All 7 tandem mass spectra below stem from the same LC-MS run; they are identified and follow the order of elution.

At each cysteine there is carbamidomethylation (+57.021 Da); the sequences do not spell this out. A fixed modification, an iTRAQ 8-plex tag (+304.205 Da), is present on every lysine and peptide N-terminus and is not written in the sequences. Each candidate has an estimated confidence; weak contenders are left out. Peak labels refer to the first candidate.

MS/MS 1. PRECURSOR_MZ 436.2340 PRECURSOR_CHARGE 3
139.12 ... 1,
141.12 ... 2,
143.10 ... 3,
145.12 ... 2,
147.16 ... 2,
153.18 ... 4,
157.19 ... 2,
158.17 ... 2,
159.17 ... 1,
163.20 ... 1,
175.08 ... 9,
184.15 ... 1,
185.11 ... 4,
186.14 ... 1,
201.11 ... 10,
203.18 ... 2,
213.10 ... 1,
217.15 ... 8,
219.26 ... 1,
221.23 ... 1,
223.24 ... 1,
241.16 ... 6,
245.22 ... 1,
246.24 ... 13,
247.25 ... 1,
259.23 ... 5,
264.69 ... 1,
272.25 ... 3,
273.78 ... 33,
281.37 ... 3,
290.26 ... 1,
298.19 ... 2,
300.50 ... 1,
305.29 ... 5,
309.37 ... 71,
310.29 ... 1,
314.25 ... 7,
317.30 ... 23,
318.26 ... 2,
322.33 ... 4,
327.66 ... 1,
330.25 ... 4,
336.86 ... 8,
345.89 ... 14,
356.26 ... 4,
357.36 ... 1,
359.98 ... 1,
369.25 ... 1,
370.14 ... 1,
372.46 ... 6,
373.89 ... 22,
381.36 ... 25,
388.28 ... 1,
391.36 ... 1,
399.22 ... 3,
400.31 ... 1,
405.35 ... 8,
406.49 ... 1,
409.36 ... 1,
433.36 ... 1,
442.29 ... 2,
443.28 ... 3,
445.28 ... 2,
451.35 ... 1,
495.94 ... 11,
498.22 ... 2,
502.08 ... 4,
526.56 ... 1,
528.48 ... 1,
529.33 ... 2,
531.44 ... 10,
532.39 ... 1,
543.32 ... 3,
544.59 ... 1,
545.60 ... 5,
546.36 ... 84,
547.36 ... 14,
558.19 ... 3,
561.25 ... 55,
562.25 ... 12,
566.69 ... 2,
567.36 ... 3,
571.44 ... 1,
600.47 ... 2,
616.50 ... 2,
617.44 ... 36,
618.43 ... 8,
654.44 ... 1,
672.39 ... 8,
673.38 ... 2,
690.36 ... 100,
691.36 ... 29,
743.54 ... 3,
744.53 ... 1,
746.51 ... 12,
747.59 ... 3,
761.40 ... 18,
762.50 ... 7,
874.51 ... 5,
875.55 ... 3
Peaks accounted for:
175.08: y1
246.24: y2
273.78: b2²⁺
281.37: y5²⁺
309.37: b3²⁺
317.30: y3
345.89: y6²⁺
373.89: b4²⁺
381.36: y7²⁺
405.35: a1
495.94: b6²⁺
529.33: b2-NH3
531.44: b7²⁺
543.32: y5-H2O
546.36: b2
547.36: b2+i
561.25: y5
562.25: y5+i
617.44: b3
618.43: b3+i
672.39: y6-H2O
673.38: y6-H2O+i
690.36: y6
691.36: y6+i
746.51: b4
747.59: b4+i
761.40: y7
762.50: y7+i
874.51: y8
Candidate: QLAEEDAAR
How sure: 0.99
Monoisotopic mass: 1305.6831 Da
Mass error: -2.3 ppm
Bonds covered: 7 of 8
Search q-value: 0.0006
Order not shown by the fragments: E5-D6

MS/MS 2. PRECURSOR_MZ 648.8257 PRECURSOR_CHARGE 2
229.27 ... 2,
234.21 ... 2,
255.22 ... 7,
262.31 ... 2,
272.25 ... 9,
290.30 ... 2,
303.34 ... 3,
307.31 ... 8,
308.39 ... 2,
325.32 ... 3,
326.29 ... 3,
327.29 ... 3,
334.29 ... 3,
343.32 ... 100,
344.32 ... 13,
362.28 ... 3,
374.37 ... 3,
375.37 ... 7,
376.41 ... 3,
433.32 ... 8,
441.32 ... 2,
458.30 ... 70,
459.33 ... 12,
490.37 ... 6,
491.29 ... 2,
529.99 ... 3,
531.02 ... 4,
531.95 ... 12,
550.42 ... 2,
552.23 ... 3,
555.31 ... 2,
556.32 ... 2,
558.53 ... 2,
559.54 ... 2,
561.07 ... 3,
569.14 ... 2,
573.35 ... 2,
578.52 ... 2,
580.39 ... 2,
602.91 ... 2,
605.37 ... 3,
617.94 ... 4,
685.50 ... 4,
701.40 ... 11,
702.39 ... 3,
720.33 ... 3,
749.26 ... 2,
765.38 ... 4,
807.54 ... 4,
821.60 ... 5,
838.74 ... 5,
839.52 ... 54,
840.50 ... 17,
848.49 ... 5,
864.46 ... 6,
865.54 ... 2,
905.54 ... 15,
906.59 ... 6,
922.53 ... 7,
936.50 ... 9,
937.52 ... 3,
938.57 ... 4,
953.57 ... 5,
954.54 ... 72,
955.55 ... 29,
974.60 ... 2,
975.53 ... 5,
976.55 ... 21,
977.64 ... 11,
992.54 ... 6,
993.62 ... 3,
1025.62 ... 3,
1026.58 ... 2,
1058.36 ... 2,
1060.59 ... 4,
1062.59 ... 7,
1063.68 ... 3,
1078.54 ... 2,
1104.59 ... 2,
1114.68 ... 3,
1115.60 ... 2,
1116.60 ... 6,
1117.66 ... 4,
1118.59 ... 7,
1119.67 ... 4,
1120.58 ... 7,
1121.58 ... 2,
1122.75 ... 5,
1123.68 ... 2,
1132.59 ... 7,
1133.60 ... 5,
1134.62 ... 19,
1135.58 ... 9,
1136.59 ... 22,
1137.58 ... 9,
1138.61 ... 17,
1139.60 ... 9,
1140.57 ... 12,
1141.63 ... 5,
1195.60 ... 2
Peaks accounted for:
375.37: y3
433.32: b1
490.37: y4
491.29: y4+i
605.37: y5
765.38: y6
807.54: b4
864.46: y7
865.54: y7+i
905.54: b5-NH3
906.59: b5-NH3+i
922.53: b5
1104.59: b7-H2O
Candidate: QVCDDISR
How sure: 0.90
Monoisotopic mass: 1295.6447 Da
Mass error: -6.0 ppm
Bonds covered: 5 of 7
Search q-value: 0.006
Order not shown by the fragments: I6-R8

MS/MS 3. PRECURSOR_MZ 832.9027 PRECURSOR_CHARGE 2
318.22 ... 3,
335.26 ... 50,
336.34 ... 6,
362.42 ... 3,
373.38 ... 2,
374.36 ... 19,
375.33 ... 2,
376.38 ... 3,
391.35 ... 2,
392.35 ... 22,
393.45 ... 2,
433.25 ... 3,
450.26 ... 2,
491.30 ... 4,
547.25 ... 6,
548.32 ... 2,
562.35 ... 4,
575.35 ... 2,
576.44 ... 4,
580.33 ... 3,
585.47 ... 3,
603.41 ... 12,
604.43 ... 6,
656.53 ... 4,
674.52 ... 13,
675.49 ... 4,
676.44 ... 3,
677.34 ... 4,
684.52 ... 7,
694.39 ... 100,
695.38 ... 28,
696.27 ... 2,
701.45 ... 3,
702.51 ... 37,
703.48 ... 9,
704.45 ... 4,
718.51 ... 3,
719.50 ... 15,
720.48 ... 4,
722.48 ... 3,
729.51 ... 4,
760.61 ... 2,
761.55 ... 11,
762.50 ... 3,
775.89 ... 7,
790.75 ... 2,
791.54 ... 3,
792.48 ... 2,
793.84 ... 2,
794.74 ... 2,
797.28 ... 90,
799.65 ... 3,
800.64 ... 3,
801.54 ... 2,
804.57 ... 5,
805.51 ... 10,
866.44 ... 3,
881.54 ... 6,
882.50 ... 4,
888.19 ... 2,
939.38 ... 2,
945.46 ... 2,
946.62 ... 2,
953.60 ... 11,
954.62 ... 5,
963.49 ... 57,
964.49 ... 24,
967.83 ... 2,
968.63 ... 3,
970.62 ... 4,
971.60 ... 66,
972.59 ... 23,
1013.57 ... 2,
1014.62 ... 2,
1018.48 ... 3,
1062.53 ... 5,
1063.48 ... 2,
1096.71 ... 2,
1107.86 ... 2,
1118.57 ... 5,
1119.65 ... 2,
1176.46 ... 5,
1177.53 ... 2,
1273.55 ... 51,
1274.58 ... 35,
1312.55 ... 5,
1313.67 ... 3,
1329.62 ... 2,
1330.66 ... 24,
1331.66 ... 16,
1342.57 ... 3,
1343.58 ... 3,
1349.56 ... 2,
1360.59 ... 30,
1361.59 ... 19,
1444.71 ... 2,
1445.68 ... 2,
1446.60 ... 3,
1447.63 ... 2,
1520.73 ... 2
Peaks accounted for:
318.22: y2-NH3
335.26: y2
392.35: b1
393.45: b1+i
433.25: y3-NH3
450.26: y3
547.25: y4
548.32: y4+i
585.47: b3-H2O
603.41: b3
674.52: a4
677.34: y5-NH3
684.52: b4-H2O
694.39: y5
695.38: y5+i
702.51: b4
703.48: b4+i
799.65: b5
866.44: y7
945.46: y8-H2O
953.60: b7-H2O
963.49: y8
964.49: y8+i
971.60: b7
972.59: b7+i
1062.53: y9
1063.48: y9+i
1118.57: b8
1119.65: b8+i
1273.55: y11
1274.58: y11+i
1330.66: b10
1331.66: b10+i
Candidate: SPNVPGDFPDCR
How sure: 0.99
Monoisotopic mass: 1663.7931 Da
Mass error: -1.4 ppm
Bonds covered: 8 of 11
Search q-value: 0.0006
Order not shown by the fragments: P2-N3, G6-D7, C11-R12

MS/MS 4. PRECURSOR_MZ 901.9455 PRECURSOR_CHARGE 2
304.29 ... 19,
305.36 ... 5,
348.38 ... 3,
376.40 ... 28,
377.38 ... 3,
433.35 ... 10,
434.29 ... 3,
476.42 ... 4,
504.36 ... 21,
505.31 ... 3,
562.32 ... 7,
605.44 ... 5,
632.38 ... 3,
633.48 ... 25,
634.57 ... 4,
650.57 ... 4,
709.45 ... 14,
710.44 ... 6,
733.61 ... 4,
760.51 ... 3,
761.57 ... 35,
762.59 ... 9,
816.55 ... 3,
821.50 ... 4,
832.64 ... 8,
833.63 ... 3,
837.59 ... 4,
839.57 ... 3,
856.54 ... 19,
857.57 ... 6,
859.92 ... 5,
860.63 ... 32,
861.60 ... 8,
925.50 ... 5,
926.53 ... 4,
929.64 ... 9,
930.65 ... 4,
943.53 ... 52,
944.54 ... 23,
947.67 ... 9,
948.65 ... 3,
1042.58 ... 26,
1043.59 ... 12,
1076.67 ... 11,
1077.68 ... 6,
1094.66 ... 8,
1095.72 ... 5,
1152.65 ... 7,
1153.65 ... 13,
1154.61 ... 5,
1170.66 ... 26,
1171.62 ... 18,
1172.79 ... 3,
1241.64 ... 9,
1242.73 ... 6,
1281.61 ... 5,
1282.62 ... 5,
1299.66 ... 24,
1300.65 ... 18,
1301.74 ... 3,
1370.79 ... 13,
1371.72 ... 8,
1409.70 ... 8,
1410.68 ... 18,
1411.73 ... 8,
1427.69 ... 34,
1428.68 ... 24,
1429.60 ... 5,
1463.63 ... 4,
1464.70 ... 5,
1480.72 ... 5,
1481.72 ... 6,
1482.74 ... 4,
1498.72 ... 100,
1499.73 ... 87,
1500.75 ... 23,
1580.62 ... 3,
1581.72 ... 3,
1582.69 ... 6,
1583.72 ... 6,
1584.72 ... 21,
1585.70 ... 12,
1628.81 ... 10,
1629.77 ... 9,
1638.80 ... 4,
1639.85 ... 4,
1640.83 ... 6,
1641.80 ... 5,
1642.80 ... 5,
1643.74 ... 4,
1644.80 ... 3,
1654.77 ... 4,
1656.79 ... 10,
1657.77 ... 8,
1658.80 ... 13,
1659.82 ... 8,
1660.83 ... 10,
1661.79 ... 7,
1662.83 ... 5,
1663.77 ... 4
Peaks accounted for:
304.29: y2
348.38: a1
376.40: b1
377.38: b1+i
433.35: y3
434.29: y3+i
476.42: a2
504.36: b2
505.31: b2+i
562.32: y4
605.44: a3
633.48: b3
634.57: b3+i
650.57: y10²⁺
709.45: y5
710.44: y5+i
733.61: a4
761.57: b4
762.59: b4+i
832.64: a5
839.57: y6-NH3
856.54: y6
857.57: y6+i
860.63: b5
861.60: b5+i
925.50: y7-H2O
929.64: b6-H2O
943.53: y7
944.54: y7+i
947.67: b6
948.65: b6+i
1042.58: y8
1043.59: y8+i
1076.67: b7-H2O
1094.66: b7
1095.72: b7+i
1152.65: y9-H2O
1153.65: y9-NH3
1154.61: y9-NH3+i
1170.66: y9
1171.62: y9+i
1241.64: b8
1242.73: b8+i
1281.61: y10-H2O
1282.62: y10-NH3
1299.66: y10
1300.65: y10+i
1370.79: b9
1371.72: b9+i
1409.70: y11-H2O
1410.68: y11-NH3
1411.73: y11-NH3+i
1427.69: y11
1428.68: y11+i
1628.81: b11
1629.77: b11+i
Candidate: AQEQVSFFEEER
How sure: 0.99
Monoisotopic mass: 1801.8789 Da
Mass error: -1.4 ppm
Bonds covered: 11 of 11
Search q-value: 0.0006
Order not shown by the fragments: none

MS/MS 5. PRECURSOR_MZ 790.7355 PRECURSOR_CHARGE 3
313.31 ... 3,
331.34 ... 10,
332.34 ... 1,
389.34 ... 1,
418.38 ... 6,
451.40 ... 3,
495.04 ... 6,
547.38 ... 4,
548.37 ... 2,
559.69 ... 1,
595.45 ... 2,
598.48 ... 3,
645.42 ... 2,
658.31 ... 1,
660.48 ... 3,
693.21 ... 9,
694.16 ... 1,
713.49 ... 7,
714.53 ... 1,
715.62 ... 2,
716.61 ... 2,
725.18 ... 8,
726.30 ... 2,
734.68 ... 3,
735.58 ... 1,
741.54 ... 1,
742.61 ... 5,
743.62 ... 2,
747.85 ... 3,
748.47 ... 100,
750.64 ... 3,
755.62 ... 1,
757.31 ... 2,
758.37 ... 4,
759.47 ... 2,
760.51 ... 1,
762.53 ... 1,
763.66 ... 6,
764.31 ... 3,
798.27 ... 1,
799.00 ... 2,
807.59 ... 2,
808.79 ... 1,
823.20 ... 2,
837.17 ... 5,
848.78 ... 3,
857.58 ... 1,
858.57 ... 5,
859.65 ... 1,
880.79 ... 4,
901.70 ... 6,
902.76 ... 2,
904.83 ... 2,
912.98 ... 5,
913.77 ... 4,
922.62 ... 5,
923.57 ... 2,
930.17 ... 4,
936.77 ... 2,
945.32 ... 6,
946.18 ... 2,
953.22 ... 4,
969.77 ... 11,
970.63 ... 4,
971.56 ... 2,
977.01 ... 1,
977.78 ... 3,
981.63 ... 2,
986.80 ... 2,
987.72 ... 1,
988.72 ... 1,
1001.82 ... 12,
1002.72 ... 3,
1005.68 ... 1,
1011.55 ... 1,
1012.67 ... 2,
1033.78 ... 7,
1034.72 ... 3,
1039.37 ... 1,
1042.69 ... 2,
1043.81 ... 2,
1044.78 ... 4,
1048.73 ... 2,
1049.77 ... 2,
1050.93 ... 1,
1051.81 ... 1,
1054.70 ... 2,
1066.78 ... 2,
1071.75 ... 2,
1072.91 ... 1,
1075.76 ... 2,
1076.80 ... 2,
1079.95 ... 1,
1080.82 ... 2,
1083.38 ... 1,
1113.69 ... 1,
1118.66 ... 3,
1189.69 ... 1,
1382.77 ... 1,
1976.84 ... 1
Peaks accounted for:
313.31: y2-H2O
331.34: y2
418.38: b1
495.04: y8²⁺
547.38: b2
660.48: b3
725.18: y12²⁺
748.47: b10²⁺
758.37: y6-NH3
759.47: y6-NH3+i
922.62: b5
923.57: b5+i
Candidate: LELM(+15.99)DM(+15.99)IAENVLSEDRR
How sure: 0.90
Monoisotopic mass: 2369.1874 Da
Mass error: -1.1 ppm
Bonds covered: 7 of 16
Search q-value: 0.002
Order not shown by the fragments: M4-D5, M6-E9, V11-D15

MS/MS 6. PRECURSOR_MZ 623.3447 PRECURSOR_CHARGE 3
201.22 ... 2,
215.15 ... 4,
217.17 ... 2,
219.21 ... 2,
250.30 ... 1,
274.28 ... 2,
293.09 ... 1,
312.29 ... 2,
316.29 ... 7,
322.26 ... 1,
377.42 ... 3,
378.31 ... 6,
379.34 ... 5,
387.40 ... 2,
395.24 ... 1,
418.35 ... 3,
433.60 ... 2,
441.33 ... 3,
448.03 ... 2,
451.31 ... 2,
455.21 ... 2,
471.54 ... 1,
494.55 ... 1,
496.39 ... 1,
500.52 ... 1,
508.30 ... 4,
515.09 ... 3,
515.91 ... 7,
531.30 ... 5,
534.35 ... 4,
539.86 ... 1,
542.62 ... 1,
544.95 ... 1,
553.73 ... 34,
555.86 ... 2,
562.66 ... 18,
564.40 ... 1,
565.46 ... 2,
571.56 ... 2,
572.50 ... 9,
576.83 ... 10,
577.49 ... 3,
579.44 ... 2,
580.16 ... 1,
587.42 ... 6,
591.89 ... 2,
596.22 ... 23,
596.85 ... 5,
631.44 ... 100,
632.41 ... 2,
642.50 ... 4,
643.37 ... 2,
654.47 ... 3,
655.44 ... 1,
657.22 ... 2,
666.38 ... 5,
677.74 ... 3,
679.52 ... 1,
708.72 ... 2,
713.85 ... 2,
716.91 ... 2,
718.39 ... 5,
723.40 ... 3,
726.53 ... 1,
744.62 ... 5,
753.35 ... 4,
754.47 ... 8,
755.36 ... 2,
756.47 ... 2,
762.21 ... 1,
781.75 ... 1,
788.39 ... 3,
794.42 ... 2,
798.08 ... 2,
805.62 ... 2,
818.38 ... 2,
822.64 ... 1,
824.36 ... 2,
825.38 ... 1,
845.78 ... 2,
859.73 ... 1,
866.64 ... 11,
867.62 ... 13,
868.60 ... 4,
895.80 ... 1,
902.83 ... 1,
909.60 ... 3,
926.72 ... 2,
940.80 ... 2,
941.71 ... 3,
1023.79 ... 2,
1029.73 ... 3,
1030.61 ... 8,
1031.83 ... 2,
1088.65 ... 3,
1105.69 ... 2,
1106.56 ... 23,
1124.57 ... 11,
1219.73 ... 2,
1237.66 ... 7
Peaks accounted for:
387.40: y3
418.35: b1
534.35: y4
553.73: b7-H2O²⁺
562.66: b7²⁺
565.46: b2
631.44: y5
632.41: y5+i
744.62: y6
794.42: b4
909.60: b5
1106.56: b7-H2O
1124.57: b7
1237.66: b8
Candidate: LFNDDNTIPFIVR
How sure: 0.99
Monoisotopic mass: 1867.0147 Da
Mass error: -1.3 ppm
Bonds covered: 8 of 12
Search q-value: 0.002
Order not shown by the fragments: N3-D4, N6-T7, I11-R13

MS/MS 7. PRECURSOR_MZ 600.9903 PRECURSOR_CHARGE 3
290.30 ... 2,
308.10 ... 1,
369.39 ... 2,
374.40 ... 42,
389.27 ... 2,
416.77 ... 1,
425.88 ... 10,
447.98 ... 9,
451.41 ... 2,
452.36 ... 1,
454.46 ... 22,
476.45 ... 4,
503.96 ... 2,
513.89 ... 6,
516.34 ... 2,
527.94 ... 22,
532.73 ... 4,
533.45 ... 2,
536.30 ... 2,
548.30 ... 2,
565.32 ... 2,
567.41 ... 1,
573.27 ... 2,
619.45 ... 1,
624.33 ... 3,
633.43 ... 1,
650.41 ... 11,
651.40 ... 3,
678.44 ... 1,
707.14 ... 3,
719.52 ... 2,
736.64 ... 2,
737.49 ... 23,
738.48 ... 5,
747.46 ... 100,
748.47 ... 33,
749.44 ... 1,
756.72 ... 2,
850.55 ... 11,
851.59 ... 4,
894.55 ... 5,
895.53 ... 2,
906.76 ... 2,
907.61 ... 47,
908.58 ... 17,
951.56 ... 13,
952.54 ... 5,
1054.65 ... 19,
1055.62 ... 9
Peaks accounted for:
374.40: y7²⁺
389.27: y3
425.88: b5²⁺
447.98: y8²⁺
454.46: b6²⁺
476.45: y9²⁺
527.94: b7²⁺
532.73: y10²⁺
567.41: b2
650.41: y6
651.40: y6+i
707.14: b11²⁺
737.49: b4
738.48: b4+i
747.46: y7
748.47: y7+i
756.72: b12²⁺
850.55: b5
851.59: b5+i
894.55: y8
895.53: y8+i
907.61: b6
908.58: b6+i
951.56: y9
952.54: y9+i
1054.65: b7
1055.62: b7+i
Candidate: FDGLLGFPGGFVDR
How sure: 0.99
Monoisotopic mass: 1799.9513 Da
Mass error: -1.2 ppm
Bonds covered: 8 of 13
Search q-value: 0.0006
Order not shown by the fragments: F1-D2, G3-L4, G9-F11, D13-R14

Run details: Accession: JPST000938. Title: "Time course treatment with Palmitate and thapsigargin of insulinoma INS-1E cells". Sample source (organism): Rattus rattus. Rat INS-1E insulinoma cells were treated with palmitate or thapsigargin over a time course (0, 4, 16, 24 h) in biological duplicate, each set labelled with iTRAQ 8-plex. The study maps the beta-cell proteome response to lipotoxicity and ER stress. Sample conditions: material: INS-1E insulinoma cells; strain: INS-1E. The protein sample was treated with trypsin for digestion. The fragmentation method was CID, and the measurements were made on LTQ Orbitrap Velos. Fragment masses are of low resolution, good to about 0.5 m/z.